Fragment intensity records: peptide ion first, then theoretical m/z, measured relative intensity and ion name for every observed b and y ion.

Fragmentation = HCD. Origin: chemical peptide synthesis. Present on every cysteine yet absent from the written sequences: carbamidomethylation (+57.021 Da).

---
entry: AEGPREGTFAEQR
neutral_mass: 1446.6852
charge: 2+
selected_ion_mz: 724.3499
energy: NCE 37
mz: [175.119, 303.178, 624.310, 650.326, 798.374, 808.395, 937.437, 945.442, 1016.480, 1145.522]
abundance: [66, 99, 100, 18, 14, 37, 39, 24, 17, 45]
assignment: ["y_1", "y_2", "y_11++", "y_5", "b_8", "y_7", "y_8", "b_9", "b_10", "b_11"]

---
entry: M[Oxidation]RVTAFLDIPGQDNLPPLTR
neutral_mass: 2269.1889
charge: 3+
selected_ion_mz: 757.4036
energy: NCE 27
mz: [175.119, 243.655, 276.167, 292.182, 361.686, 418.228, 475.742, 486.303, 504.260, 532.284, 575.297, 583.356, 604.325, 660.867, 696.440, 722.365, 787.885, 810.483, 835.449, 844.427, 925.510, 950.476, 1053.569, 1063.560, 1110.590, 1207.643, 1687.847]
abundance: [2, 1, 5, 14, 1, 4, 15, 6, 1, 2, 6, 51, 100, 5, 5, 9, 4, 7, 5, 6, 9, 57, 1, 49, 8, 37, 2]
assignment: ["y_1", "y_4++", "y_2", "y_5++", "b_6++", "b_7++", "b_8++", "y_4", "b_4", "b_9++", "b_5", "y_5", "y_11++", "y_12++", "y_6", "b_6", "b_14++", "y_7", "b_7", "b_15++", "y_8", "b_8", "y_9", "b_9", "y_10", "y_11", "b_15"]

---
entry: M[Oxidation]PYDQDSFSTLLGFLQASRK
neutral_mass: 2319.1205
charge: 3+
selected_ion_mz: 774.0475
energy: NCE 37
mz: [147.113, 245.095, 303.214, 351.716, 390.246, 408.159, 425.251, 453.761, 461.283, 510.303, 523.186, 589.342, 702.426, 766.271, 849.494, 853.303, 906.516, 1000.372, 1019.600, 1132.684, 1188.451, 1233.731, 1320.763]
abundance: [4, 6, 3, 3, 6, 8, 4, 6, 18, 8, 5, 32, 28, 9, 20, 20, 100, 6, 48, 12, 3, 8, 6]
assignment: ["y_1", "b_2", "y_2", "y_6++", "y_3", "b_3", "y_7++", "y_8++", "y_4", "y_9++", "b_4", "y_5", "y_6", "b_6", "y_7", "b_7", "y_8", "b_8", "y_9", "y_10", "b_10", "y_11", "y_12"]

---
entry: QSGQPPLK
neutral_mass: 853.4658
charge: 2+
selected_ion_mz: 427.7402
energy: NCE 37
mz: [147.113, 260.197, 273.119, 357.250, 454.302, 639.382, 726.414]
abundance: [35, 5, 27, 36, 100, 4, 4]
assignment: ["y_1", "y_2", "b_3", "y_3", "y_4", "y_6", "y_7"]

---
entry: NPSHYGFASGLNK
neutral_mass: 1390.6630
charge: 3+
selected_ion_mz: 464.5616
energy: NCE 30
mz: [131.081, 147.113, 212.103, 259.650, 261.156, 328.643, 374.240, 431.261, 518.293, 547.275, 589.330, 590.791, 639.317, 656.279, 736.399, 793.420, 803.347, 956.484]
abundance: [3, 18, 2, 9, 33, 2, 12, 48, 100, 11, 49, 9, 7, 7, 10, 21, 5, 14]
assignment: ["y_2++", "y_1", "b_2", "y_5++", "y_2", "b_6++", "y_3", "y_4", "y_5", "y_10++", "y_6", "y_11++", "y_12++", "b_6", "y_7", "y_8", "b_7", "y_9"]